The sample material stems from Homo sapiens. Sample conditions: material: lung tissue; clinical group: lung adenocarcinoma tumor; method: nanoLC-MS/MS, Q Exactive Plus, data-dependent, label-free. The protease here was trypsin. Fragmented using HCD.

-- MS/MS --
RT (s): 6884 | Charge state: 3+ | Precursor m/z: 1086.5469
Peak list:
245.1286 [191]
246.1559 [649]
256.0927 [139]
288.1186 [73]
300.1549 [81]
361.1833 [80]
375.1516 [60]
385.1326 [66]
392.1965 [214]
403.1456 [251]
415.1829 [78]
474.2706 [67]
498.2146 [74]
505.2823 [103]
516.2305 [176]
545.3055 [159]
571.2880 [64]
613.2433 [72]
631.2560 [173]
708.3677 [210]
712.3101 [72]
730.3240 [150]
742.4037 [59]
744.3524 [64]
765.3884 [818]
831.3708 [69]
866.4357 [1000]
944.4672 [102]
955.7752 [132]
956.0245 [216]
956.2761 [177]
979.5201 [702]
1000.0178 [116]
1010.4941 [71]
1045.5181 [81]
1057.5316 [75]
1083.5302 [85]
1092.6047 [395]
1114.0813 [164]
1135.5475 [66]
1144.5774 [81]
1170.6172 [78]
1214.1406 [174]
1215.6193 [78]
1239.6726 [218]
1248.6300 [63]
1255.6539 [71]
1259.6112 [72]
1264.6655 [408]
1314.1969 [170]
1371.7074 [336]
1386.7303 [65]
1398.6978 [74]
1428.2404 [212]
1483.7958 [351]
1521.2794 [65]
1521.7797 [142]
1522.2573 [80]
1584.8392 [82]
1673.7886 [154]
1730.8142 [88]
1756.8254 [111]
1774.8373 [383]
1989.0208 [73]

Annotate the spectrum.
246.16: y2 +AR
361.18: y3 +D
474.27: y4 +L
545.31: y5 +A
708.37: y6 +Y
765.39: y7 +G
866.44: y8 +T
979.52: y9 +L
1092.60: y10 +L
1239.67: y11 +F
1386.73: y12 +F
1483.80: y13 +P
742.40: y13^2
1584.84: y14 +T
1000.02: y17^2 +REE
1057.53: y18^2 +D
1114.08: y19^2 +L
1170.62: y20^2 +I
1214.14: y21^2 +S
1264.67: y22^2 +T
1314.20: y23^2 +V
1371.71: y24^2 +N[+0.9840]
1428.24: y25^2 +L
1521.28: y27^2 +GE
403.15: b4
516.23: b5 +L
631.26: b6 +N[+0.9840]
730.32: b7 +V
831.37: b8 +T
1144.58: b11 +SIL
1259.61: b12 +D
1673.79: b15 +REE
1774.84: b16 +T
1255.65: y22-18^2
256.09: b3-18
385.13: b4-18
498.21: b5-18
613.24: b6-18
712.31: b7-18
1756.83: b16-18
375.15: a4
245.13: internal PF
288.12: internal TGE
300.15: internal GEL
392.20: internal PFF
415.18: internal GELN[+0.9840]
505.28: internal PFFL
1521.78: y27^2+i

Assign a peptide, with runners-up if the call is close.
DTGELN[+0.9840]VTSILDREETPFFLLTGYALDAR (0.99)

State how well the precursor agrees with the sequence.
Theoretical m/z = 1086.5453, thus error = +1.5 ppm.